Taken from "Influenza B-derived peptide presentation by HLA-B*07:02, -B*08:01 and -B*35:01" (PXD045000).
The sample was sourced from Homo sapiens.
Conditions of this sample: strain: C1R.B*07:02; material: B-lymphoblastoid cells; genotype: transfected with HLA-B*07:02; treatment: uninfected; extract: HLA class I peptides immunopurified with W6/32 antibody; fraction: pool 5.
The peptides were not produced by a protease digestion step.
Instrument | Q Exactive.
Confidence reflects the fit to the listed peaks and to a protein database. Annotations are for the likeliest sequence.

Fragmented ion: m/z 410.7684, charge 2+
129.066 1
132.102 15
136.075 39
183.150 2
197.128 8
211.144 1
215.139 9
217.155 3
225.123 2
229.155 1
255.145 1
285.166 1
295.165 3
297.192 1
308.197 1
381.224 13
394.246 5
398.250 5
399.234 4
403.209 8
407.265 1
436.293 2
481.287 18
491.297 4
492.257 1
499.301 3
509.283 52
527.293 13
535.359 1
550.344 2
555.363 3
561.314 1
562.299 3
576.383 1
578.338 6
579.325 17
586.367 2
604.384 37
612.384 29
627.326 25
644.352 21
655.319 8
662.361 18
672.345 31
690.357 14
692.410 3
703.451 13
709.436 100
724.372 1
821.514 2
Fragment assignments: 217.155 y2 +VV, 297.192 b3 +KPA, 394.246 b4 +P, 491.297 b5 +P, 604.384 b6 +L, 703.451 b7 +V, 586.367 b6-H2O
Rank 1: KPAPPLVV
Chance of being right: 90%
Formula: C40H69N9O9
Theoretical neutral mass: 819.5218 Da
Share of listed intensity explained: 12%
Backbone bonds with an ion: 5 of 7
Protein: Dynamin-binding protein (DNMBP, Q6XZF7)
Protein's organism: Homo sapiens
Order taken from the database: K1-A3